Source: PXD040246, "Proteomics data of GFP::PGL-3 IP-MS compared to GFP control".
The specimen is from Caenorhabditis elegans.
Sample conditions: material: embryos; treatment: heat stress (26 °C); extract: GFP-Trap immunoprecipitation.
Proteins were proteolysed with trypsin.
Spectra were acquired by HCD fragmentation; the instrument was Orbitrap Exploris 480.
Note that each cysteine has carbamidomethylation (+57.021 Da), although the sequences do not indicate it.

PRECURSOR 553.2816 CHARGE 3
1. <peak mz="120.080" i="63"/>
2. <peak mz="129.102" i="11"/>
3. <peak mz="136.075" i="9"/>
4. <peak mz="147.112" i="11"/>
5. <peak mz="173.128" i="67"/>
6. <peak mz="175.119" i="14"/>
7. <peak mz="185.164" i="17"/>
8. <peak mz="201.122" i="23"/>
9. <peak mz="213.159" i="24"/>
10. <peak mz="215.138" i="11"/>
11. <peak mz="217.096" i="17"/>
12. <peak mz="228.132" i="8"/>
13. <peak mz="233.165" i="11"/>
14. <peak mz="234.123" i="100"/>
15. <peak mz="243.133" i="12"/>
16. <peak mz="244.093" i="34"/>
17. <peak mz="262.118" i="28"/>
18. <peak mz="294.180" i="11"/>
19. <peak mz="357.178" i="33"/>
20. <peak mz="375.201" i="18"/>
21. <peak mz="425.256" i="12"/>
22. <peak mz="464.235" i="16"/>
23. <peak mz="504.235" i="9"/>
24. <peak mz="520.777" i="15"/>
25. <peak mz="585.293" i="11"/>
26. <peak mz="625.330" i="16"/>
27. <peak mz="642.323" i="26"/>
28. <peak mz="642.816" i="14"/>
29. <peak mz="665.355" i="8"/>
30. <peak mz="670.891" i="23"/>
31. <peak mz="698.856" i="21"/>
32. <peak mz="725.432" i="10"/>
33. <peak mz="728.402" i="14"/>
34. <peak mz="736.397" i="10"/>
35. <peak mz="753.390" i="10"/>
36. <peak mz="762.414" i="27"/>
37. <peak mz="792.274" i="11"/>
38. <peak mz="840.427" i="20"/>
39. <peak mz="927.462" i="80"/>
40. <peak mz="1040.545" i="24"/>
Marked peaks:
175.119,y1
425.256,y3
625.330,y5
753.390,y6
840.427,y7
927.462,y8
464.235,y8++
1040.545,y9
520.777,y9++
585.293,y10++
642.323,y11++
698.856,y12++
262.118,b2
375.201,b3
234.123,a2
173.128,internal IS-CO
201.122,internal IS
215.138,internal EI-CO
228.132,internal IN
243.133,internal EI
244.093,internal NE
357.178,internal INE
120.080,F immonium
Best candidate: NFINEISSQAEHIR
Confidence: almost certain, 99%
Lower-ranked matches: none found
Monoisotopic mass: 1656.8220 Da
Bonds covered: 10 of 13
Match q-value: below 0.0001
Source protein: Uncharacterized protein (mlt-8, O02106)
Residues: 250-263
Observed mass: 1656.823 Da